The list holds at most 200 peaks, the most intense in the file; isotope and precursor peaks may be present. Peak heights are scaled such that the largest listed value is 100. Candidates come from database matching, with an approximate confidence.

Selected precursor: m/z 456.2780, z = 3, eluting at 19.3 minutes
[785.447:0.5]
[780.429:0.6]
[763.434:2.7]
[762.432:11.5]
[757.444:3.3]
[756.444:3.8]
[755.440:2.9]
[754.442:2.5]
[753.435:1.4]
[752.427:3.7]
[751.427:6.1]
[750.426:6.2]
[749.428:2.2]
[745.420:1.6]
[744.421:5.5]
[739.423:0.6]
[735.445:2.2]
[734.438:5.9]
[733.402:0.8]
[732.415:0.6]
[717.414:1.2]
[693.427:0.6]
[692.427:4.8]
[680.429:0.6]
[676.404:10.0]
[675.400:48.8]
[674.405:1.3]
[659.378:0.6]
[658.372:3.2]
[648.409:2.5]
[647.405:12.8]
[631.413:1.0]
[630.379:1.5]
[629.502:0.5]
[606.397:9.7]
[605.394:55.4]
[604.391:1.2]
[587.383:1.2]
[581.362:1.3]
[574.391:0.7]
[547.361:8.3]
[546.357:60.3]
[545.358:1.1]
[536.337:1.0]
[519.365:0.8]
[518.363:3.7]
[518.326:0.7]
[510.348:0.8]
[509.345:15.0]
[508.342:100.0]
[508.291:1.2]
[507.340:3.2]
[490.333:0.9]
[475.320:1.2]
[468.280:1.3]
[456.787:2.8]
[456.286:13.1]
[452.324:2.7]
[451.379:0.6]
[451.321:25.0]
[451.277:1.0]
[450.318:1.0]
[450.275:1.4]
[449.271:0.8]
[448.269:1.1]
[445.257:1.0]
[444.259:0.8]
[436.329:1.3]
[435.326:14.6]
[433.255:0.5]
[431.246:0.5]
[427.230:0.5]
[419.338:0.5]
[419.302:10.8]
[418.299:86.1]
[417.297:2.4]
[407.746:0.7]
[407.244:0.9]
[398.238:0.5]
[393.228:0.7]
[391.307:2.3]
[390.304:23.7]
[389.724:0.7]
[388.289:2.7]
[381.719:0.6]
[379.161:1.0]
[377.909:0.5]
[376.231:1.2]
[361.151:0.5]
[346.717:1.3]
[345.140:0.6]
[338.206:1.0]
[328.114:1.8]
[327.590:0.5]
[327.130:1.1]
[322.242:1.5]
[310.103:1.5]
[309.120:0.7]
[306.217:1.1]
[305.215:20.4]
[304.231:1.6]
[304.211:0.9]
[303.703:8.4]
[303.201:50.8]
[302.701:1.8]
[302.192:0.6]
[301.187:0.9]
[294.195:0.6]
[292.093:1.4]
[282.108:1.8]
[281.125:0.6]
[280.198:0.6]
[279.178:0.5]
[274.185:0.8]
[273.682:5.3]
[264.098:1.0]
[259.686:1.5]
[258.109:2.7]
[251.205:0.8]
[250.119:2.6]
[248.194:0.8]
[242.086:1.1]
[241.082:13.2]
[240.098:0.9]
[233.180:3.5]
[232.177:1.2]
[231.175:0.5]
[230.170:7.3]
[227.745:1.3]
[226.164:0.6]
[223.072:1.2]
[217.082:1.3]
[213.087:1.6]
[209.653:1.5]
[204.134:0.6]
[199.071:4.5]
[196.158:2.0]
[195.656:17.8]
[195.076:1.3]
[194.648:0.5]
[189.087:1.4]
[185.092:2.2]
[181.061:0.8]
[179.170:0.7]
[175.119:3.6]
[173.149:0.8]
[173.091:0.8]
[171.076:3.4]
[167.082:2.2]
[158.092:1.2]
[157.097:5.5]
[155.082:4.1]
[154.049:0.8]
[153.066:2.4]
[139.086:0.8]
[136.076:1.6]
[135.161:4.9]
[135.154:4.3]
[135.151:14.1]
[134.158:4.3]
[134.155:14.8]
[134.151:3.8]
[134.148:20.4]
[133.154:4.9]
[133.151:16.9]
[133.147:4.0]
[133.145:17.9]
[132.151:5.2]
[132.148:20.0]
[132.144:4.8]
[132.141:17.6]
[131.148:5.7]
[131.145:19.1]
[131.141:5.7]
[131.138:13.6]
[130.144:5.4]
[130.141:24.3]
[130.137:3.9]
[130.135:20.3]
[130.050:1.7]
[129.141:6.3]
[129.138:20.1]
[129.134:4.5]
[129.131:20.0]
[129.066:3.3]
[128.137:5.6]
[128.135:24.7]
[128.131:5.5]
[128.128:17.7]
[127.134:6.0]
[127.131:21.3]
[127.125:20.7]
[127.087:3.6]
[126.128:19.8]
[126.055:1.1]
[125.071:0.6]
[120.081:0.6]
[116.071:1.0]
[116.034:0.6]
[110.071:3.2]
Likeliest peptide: [TMTpro]-IQESPGK[TMTpro]
Chance of being right: 99%
Runners-up: none in contention
Modifications: a TMTpro tag on the N-terminus and a TMTpro tag on K7 | Backbone bonds with an ion: 6 of 6 | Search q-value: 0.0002 | Species: Homo sapiens | Stretches of unproven order: none
Fragment assignments:
- 451.321: y1 +K[TMTpro]
- 226.164: y1²⁺
- 508.342: y2 +G
- 605.394: y3 +P
- 303.201: y3²⁺
- 692.427: y4 +S
- 346.717: y4²⁺
- 418.299: b1 +[TMTpro]-I
- 546.357: b2 +Q
- 675.400: b3 +E
- 762.432: b4 +S
- 490.333: y2-H2O
- 587.383: y3-H2O
- 338.206: y4-NH3²⁺
- 658.372: b3-NH3
- 744.421: b4-H2O
- 390.304: a1
- 518.363: a2
- 647.405: a3
- 734.438: a4
- 450.275: p-H2O³⁺
- 127.087: int PG-CO
- 155.082: int PG
- 157.097: int SP-CO
- 167.082: int SP-H2O
- 185.092: int SP
- 189.087: int ES-CO
- 199.071: int ES-H2O
- 217.082: int ES
- 240.098: int QE-H2O
- 258.109: int QE
- 327.130: int QES-H2O
- 345.140: int QES
- 305.215: intact tag
- 126.128: reporter ion
- 127.125: reporter ion
- 127.131: reporter ion
- 127.134: reporter ion
- 128.128: reporter ion
- 128.131: reporter ion
- 128.135: reporter ion
- 128.137: reporter ion
- 129.131: reporter ion
- 129.134: reporter ion
- 129.138: reporter ion
- 129.141: reporter ion
- 130.135: reporter ion
- 130.137: reporter ion
- 130.141: reporter ion
- 130.144: reporter ion
- 131.138: reporter ion
- 131.141: reporter ion
- 131.145: reporter ion
- 131.148: reporter ion
- 132.141: reporter ion
- 132.144: reporter ion
- 132.148: reporter ion
- 132.151: reporter ion
- 133.145: reporter ion
- 133.147: reporter ion
- 133.151: reporter ion
- 133.154: reporter ion
- 134.148: reporter ion
- 134.151: reporter ion
- 134.155: reporter ion
- 134.158: reporter ion
- 135.151: reporter ion
- 135.154: reporter ion
- 135.161: reporter ion
- 303.703: y3²⁺ 13C
- 306.217: intact tag 13C
- 391.307: a1 13C
- 419.302: b1 13C
- 452.324: y1 13C
- 509.345: y2 13C
- 510.348: y2 13C2
- 519.365: a2 13C
- 547.361: b2 13C
- 606.397: y3 13C
- 648.409: a3 13C
- 659.378: b3-NH3 13C
- 676.404: b3 13C
- 693.427: y4 13C
- 735.445: a4 13C
- 745.420: b4-H2O 13C
- 763.434: b4 13C

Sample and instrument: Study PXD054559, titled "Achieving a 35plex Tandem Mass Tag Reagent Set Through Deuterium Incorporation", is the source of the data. Sample source (organism): Homo sapiens. The sample: material: cells. Digestion protease: trypsin. Fragmentation mode: HCD.